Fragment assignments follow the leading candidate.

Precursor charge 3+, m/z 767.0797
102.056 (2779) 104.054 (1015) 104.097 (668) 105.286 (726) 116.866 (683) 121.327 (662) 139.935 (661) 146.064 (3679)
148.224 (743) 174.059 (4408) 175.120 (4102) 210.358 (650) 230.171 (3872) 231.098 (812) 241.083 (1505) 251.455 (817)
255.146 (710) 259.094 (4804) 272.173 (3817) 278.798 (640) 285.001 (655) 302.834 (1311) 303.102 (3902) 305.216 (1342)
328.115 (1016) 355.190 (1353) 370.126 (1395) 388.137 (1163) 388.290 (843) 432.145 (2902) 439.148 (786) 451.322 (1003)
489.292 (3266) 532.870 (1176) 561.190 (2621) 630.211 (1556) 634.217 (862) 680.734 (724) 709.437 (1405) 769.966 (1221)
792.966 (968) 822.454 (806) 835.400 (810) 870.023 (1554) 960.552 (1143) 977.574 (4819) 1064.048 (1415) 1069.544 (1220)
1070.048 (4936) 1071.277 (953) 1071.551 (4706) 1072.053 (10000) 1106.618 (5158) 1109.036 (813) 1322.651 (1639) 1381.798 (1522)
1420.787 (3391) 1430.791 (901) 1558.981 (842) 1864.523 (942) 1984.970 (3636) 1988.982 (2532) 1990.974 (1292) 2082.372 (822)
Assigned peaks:
  102.056 immonium E
  104.054 immonium M
  146.064 a1
  174.059 b1
  175.120 y1
  255.146 y2-17
  272.173 y2
  303.102 b2
  305.216 intact tag
  370.126 EEE-18 internal
  388.137 EEE internal
  432.145 b3
  489.292 y6(2+)
  561.190 b4
  630.211 b5-18
  769.966 y8(2+)
  870.023 y10(2+)
  960.552 y6-17
  977.574 y6
  1106.618 y7
  1322.651 b8
Sequence: [+42.0106]-MEEESIK[+304.2071]EGSEK[+304.2071]PR, probability 99%
Modified residues: acetylation on the N-terminus, a TMTpro tag on K7 and a TMTpro tag on K12
Monoisotopic mass: 2298.2023 Da
Error: +6.5 ppm
Matched intensity: 43%
Bonds covered: 9 of 13
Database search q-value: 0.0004
Residues whose order the peaks leave open: S5-I6, G9-K12

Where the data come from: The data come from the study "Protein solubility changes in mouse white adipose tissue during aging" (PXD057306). Sample organism: Mus musculus. Recorded for this sample: run type: fraction series; material: white adipose tissue; fraction: basic pH reverse phase fraction 12. Digestion protease: trypsin. Measured on Q Exactive HF (HCD).